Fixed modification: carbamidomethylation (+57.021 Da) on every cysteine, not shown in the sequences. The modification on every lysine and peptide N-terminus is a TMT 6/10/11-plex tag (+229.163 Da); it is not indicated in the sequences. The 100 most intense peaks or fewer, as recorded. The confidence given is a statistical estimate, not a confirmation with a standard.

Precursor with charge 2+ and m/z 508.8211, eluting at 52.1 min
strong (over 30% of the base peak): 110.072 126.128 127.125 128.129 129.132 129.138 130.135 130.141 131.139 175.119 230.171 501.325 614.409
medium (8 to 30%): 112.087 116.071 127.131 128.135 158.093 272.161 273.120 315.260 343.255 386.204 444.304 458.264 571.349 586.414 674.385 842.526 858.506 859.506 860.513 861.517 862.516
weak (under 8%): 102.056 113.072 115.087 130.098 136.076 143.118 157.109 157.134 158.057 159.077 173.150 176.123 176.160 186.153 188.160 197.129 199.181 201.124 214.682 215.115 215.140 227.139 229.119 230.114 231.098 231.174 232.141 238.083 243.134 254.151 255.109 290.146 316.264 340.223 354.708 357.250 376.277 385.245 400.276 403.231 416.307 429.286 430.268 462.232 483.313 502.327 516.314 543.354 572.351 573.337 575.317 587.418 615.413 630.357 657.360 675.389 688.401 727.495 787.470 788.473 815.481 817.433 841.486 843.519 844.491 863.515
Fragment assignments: 112.09 immonium R-NH3, 126.13 reporter, 127.13 reporter, 127.13 reporter, 128.13 reporter, 128.14 reporter, 129.13 reporter, 129.14 reporter, 130.14 reporter, 130.14 reporter, 131.14 reporter, 157.11 y1-H2O, 158.09 y1-NH3, 159.08 int. TG, 175.12 y1, 176.12 y1 iso1, 201.12 int. LD-CO, 229.12 int. LD, 230.17 whole tag, 231.17 whole tag iso1, 254.15 int. TGL-H2O, 272.16 int. TGL, 273.12 y2-NH3, 290.15 y2, 315.26 a1, 316.26 a1 iso1, 343.26 b1, 385.25 int. TGLL, 386.20 y3-NH3, 403.23 y3, 416.31 a2, 444.30 b2, 483.31 b3-H2O, 501.33 b3, 502.33 b3 iso1, 516.31 y4, 573.34 y5, 586.41 a4, 587.42 a4 iso1, 614.41 b4, 615.41 b4 iso1, 657.36 y6-NH3, 674.39 y6, 675.39 y6 iso1, 727.50 b5, 842.53 b6
Match: LTGLLDR - very strong
Mods: only the fixed ones; Calculated mass: 1015.6229 Da; Mass error: +4.7 ppm; Bond coverage: 6 of 6; Protein match: Alpha-protein kinase 3 (Alpk3, Q924C5); Protein's organism: Mus musculus; Observed mass: 1015.628 Da; Stretches of unproven order: none

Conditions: The sample under study is from Mus musculus. Recorded for this sample: material: skeletal muscle. The sample was digested using trypsin. Mass spectrometer: Q Exactive HF.